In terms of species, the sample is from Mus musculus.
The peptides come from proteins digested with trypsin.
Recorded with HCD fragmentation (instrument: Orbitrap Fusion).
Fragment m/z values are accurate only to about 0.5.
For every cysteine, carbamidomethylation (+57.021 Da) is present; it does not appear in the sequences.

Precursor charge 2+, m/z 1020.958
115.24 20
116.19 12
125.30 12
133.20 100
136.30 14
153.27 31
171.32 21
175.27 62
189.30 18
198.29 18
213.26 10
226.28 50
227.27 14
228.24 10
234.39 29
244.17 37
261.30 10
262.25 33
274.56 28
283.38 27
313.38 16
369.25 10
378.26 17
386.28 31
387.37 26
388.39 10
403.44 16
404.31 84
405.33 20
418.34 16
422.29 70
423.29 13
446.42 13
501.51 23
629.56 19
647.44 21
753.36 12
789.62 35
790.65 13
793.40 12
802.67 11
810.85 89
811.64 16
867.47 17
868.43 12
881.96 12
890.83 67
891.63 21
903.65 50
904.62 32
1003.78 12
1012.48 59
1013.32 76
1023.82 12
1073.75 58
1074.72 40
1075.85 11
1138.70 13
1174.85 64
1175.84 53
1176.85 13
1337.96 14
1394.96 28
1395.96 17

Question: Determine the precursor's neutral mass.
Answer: Multiplying (m/z − 1.00728) by 2 gives a neutral mass of 2039.901 Da.

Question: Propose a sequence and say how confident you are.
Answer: CTCPQGYTGLNCQNLVR
Probability: 99%

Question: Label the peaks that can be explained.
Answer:
- 133.20: a1+
- 136.30: imm. Y
- 175.27: y1+
- 234.39: a2+
- 244.17: b2-H2O+
- 262.25: b2+
- 404.31: b3-H2O+
- 405.33: b3-H2O+ isotope
- 422.29: b3+
- 423.29: b3+ isotope
- 501.51: y4+
- 629.56: y5+
- 647.44: b5+
- 789.62: y6+
- 790.65: y6+ isotope
- 810.85: y14++
- 867.47: b7+
- 868.43: b7+ isotope
- 890.83: y15++
- 903.65: y7+
- 904.62: y7+ isotope
- 1073.75: y9+
- 1074.72: y9+ isotope
- 1138.70: b10+
- 1174.85: y10+
- 1175.84: y10+ isotope
- 1337.96: y11+
- 1394.96: y12+
- 1395.96: y12+ isotope